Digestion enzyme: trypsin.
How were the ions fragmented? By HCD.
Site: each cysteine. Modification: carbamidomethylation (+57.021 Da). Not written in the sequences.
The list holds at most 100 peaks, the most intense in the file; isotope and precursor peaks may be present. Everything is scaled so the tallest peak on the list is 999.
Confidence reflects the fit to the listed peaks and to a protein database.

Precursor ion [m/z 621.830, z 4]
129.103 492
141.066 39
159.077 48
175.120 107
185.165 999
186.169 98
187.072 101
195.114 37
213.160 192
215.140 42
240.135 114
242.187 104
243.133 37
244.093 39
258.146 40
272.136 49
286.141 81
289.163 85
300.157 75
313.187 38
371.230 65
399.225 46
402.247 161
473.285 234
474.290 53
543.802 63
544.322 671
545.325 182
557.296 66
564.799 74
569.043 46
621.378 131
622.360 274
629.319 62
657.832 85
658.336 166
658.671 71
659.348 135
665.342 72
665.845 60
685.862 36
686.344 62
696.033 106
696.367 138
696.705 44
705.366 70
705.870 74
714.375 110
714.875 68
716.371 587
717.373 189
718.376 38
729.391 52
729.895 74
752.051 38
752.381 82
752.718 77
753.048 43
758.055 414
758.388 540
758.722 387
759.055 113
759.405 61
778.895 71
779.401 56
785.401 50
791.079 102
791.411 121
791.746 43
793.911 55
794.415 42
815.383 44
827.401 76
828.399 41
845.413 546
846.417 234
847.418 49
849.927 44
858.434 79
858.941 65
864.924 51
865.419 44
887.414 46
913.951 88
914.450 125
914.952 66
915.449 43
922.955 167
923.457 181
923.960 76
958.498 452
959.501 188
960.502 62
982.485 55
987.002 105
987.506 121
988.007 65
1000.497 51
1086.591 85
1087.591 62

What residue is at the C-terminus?
Arginine, symbol R.

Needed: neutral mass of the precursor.
From (m/z − 1.00728) × 4 we get 2483.291 Da.

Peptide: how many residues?
It contains 22 residues.

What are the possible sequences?
#1 LVGEIKEEEKNEKLEGDAALNR (0.99)

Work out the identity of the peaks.
m/z 175.120: y1
m/z 289.163: y2
m/z 402.247: y3
m/z 473.285: y4
m/z 544.322: y5
m/z 659.348: y6
m/z 716.371: y7
m/z 845.413: y8
m/z 958.498: y9
m/z 1086.591: y10
m/z 543.802: y10²⁺
m/z 665.342: y12²⁺
m/z 729.391: y13²⁺
m/z 793.911: y14²⁺
m/z 858.434: y15²⁺
m/z 922.955: y16²⁺
m/z 987.002: y17²⁺
m/z 658.336: y17³⁺
m/z 696.033: y18³⁺
m/z 758.055: y20³⁺
m/z 791.079: y21³⁺
m/z 213.160: b2
m/z 399.225: b4
m/z 272.136: y2-NH3
m/z 827.401: y8-H2O
m/z 785.401: y14-NH3²⁺
m/z 849.927: y15-NH3²⁺
m/z 913.951: y16-H2O²⁺
m/z 914.450: y16-NH3²⁺
m/z 185.165: a2
m/z 242.187: a3
m/z 371.230: a4
m/z 159.077: internal GE-CO
m/z 187.072: internal GE
m/z 215.140: internal EI-CO
m/z 240.135: internal KE-H2O
m/z 243.133: internal EI
m/z 244.093: internal NE
m/z 258.146: internal KE
m/z 286.141: internal VGE
m/z 300.157: internal GEI
m/z 186.169: a2 13C
m/z 474.290: y4 13C
m/z 545.325: y5 13C
m/z 658.671: y17³⁺ 13C
m/z 665.845: y12²⁺ 13C
m/z 696.367: y18³⁺ 13C
m/z 696.705: y18³⁺ 13C2
m/z 717.373: y7 13C
m/z 718.376: y7 13C2
m/z 729.895: y13²⁺ 13C
m/z 758.388: y20³⁺ 13C
m/z 758.722: y20³⁺ 13C2
m/z 759.055: y20³⁺ 13C3
m/z 791.411: y21³⁺ 13C
m/z 791.746: y21³⁺ 13C2
m/z 794.415: y14²⁺ 13C
m/z 828.399: y8-H2O 13C
m/z 846.417: y8 13C
m/z 847.418: y8 13C2
m/z 858.941: y15²⁺ 13C
m/z 914.952: y16-NH3²⁺ 13C
m/z 915.449: y16-NH3²⁺ 13C2
m/z 923.457: y16²⁺ 13C
m/z 923.960: y16²⁺ 13C2
m/z 959.501: y9 13C
m/z 960.502: y9 13C2
m/z 987.506: y17²⁺ 13C
m/z 988.007: y17²⁺ 13C2
m/z 1087.591: y10 13C

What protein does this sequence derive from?
Protein SGT1 homolog (SUGT1, Q9Y2Z0), residues 290 to 311.

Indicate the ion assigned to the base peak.
m/z 185.165 represents a2, namely the first 2 residues (LV), charge 1+, minus CO.

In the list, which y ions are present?
y1, y2, y3, y4, y5, y6, y7, y8, y9, y10, y12, y13, y14, y15, y16, y17, y18, y20 and y21.

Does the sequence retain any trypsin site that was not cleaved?
3, located after K6, K10 and K13.